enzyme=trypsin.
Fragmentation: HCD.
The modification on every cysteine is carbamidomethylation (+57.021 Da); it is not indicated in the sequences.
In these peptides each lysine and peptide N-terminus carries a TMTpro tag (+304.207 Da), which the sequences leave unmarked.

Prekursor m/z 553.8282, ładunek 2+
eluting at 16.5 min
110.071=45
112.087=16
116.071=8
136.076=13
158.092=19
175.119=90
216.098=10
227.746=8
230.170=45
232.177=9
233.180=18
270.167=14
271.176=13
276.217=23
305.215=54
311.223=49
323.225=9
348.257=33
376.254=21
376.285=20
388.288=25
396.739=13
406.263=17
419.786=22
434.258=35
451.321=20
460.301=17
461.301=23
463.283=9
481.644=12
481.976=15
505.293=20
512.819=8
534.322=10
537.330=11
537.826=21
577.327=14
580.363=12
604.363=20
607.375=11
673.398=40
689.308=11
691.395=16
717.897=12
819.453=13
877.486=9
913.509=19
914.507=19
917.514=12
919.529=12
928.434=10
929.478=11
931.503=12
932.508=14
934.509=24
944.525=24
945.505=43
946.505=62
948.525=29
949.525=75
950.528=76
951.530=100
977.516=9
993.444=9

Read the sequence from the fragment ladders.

A precursor at m/z 553.8282 with charge 2+ means a neutral mass of 1105.642 Da.

b ladder from the N-terminus, baseline proton = 1.007:
b1 434.258: +433.251 = E with the terminal +304.21
b2 505.293: +71.035 = A
b3 604.363: +99.070 = V
b4 691.395: +87.032 = S
b5 819.453: +128.058 = Q
The whole peptide (MH+ - H2O) lies 269.19 above the last b ion, matching possibly L/I + R

Together the steps give EAVSQ[269.19], with each open stretch written as its mass.

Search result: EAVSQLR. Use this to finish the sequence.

269.19 Da is LR, whose residues add up to 269.185.
Total: 1105.642 Da calculated, 1105.642 Da from the precursor.

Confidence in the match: fairly high, 95%
What each peak is:
112.087: immonium R-NH3
158.092: y1-NH3
175.119: y1
271.176: y2-NH3
305.215: tag ion
406.263: a1
434.258: b1
505.293: b2
604.363: b3
673.398: y6
691.395: b4
819.453: b5